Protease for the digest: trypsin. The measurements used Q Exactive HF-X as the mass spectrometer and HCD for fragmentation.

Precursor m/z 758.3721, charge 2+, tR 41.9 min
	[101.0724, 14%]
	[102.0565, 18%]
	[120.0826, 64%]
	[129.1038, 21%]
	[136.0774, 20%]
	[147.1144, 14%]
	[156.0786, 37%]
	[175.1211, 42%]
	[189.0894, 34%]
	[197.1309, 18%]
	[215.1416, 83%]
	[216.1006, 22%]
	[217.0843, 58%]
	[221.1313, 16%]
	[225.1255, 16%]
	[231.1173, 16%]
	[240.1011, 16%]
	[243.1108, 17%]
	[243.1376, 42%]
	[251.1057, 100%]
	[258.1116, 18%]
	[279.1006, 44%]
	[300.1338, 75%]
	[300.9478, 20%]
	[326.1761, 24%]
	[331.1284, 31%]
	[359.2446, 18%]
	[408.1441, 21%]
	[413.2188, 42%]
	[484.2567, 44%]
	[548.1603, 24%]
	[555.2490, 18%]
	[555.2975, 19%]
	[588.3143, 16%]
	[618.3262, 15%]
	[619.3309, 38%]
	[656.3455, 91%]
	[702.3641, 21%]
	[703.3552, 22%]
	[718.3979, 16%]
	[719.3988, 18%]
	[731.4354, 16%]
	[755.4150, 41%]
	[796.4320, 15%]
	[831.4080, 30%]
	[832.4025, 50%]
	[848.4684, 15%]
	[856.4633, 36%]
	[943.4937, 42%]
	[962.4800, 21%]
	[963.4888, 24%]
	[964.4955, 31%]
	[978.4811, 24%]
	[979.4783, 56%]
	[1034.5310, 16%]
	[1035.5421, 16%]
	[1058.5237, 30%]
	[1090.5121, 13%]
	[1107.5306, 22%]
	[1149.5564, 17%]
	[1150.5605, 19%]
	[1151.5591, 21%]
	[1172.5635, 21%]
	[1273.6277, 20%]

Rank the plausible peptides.
1. ELTNDSTVTAAIGSH	probable

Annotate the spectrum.
156.0786 y1
243.1108 y2
300.1338 y3
413.2188 y4
484.2567 y5
555.2975 y6
656.3455 y7
755.4150 y8
856.4633 y9
943.4937 y10
1058.5237 y11
1172.5635 y12
243.1376 b2
1273.6277 b13
225.1255 b2-18
326.1761 b3-18
555.2490 b5-18
102.0565 a1
215.1416 a2
331.1284 int(TND)

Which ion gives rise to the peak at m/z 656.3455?
For m/z 656.3455, the assignment is y7: the last 7 residues (TAAIGSH), charge 1+.

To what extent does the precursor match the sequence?
Calculation gives m/z 758.3679, hence an error of +5.5 ppm.

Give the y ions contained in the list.
y1, y2, y3, y4, y5, y6, y7, y8, y9, y10, y11 and y12.